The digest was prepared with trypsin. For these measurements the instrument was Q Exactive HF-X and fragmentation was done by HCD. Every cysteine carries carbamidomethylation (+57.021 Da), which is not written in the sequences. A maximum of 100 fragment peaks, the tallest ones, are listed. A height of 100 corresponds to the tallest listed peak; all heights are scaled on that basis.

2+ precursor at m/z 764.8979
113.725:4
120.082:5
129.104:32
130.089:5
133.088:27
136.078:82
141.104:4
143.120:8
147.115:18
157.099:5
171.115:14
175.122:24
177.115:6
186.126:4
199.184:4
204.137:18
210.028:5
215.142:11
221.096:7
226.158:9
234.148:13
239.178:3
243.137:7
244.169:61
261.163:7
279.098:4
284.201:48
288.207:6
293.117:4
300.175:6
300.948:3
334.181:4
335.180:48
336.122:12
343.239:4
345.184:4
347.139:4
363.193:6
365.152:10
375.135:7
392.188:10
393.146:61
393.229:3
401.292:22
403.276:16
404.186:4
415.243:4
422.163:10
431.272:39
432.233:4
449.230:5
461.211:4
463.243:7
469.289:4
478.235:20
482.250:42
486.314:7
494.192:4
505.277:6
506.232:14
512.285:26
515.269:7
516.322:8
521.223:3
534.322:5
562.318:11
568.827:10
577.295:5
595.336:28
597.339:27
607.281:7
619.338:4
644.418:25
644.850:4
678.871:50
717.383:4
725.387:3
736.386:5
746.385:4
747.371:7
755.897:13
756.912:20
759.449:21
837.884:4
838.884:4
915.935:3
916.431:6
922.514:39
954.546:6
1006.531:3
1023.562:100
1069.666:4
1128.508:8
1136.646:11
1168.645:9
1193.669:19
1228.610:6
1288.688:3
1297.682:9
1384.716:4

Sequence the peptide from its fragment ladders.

Precursor at m/z 764.8979 and 2+, hence neutral mass 1527.781 Da.

y series read C-terminus first; origin at water plus a proton (19.018):
y1 175.122: +156.104 = R
y2 288.207: +113.085 = L/I
y3 401.292: +113.085 = L/I
y4 516.322: +115.030 = D
y5 644.418: +128.096 = K
y6 759.449: +115.031 = D
y7 922.514: +163.065 = Y
y8 1023.562: +101.048 = T
y9 1136.646: +113.084 = L/I
y10 1193.669: +57.023 = G
Final y -> MH+: 335.12 = unidentified residues

For the b series, read from the N-terminus and start from a proton (1.007):
b(n) 336.122: +335.115 = unidentified residues
b(n) 393.146: +57.024 = G
b(n) 506.232: +113.086 = L/I
b(n) 607.281: +101.049 = T
b(n) 1128.508: +521.227 = unidentified residues
From the last b ion to the whole peptide (MH+ - H2O): 382.27 = unidentified residues

These steps get as far as [gap 335.115]GLTYDKDLLR, leaving the gaps open. L stands for leucine or isoleucine, which have the same mass.

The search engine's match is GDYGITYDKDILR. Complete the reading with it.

335.115 = GDY (calculated 335.112)
The whole peptide comes to 1527.757 Da, against 1527.781 measured.

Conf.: 0.99
Matched peaks: 136.078 -> imm Y, 143.120 -> internal-GI-CO, 171.115 -> internal-GI, 175.122 -> y1, 215.142 -> internal-IT, 221.096 -> internal-YG, 288.207 -> y2, 334.181 -> internal-YGI, 336.122 -> b3, 365.152 -> a4, 375.135 -> b4-H2O, 393.146 -> b4, 401.292 -> y3, 478.235 -> a5, 506.232 -> b5, 512.285 -> y8^2, 516.322 -> y4, 568.827 -> y9^2, 597.339 -> y10^2, 607.281 -> b6, 644.418 -> y5, 678.871 -> y11^2, 736.386 -> y12^2, 755.897 -> precursor-H2O^2, 759.449 -> y6, 922.514 -> y7, 1006.531 -> y8-NH3, 1023.562 -> y8, 1128.508 -> b10, 1136.646 -> y9, 1193.669 -> y10